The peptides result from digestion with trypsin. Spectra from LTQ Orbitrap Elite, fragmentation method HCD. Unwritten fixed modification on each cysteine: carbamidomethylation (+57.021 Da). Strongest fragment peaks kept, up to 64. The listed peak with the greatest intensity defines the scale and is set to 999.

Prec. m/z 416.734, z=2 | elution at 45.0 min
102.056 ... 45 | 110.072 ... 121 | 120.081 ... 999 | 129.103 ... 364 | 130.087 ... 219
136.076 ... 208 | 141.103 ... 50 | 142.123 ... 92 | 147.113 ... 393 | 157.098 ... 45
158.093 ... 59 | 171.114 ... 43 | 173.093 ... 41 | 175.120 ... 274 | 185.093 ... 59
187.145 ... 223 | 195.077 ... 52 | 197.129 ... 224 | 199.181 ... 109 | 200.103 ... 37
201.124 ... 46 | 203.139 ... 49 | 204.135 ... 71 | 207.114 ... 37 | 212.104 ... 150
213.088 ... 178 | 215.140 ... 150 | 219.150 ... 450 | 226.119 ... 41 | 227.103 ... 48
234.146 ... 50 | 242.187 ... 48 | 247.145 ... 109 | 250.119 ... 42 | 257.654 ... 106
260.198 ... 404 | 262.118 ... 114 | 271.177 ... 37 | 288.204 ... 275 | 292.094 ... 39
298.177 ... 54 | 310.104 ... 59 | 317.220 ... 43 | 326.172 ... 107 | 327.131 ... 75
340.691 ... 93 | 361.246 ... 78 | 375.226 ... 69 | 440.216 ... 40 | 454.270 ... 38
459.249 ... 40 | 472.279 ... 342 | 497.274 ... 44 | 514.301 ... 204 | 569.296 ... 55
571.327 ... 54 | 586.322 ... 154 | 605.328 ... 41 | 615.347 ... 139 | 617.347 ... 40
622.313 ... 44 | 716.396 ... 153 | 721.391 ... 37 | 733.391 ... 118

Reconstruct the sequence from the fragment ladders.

Neutral mass 831.453 Da (precursor m/z 416.734, 2+).

y series (read from the C-terminus; start 19.018, water plus a proton):
y1 147.113: +128.095 = K
y2 260.198: +113.085 = L/I
y3 375.226: +115.028 = D
y4 472.279: +97.053 = P
y5 586.322: +114.043 = N
y6 733.391: +147.069 = F
Remaining mass between the last y ion and MH+: 99.07 = V

Peptide match VFNPDLK; calc. mass 831.449 Da. Note that the steps do not separate L from I.

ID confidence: high
Explained peaks: 120.081: imm F; 129.103: y1-H2O; 130.087: y1-NH3; 147.113: y1; 185.093: internal PD-CO; 212.104: internal NP; 213.088: internal PD; 219.150: a2; 242.187: y2-H2O; 247.145: b2; 260.198: y2; 262.118: internal FN; 326.172: internal PDL; 327.131: internal NPD; 375.226: y3; 440.216: internal NPDL; 454.270: y4-H2O; 472.279: y4; 569.296: y5-NH3; 586.322: y5; 733.391: y6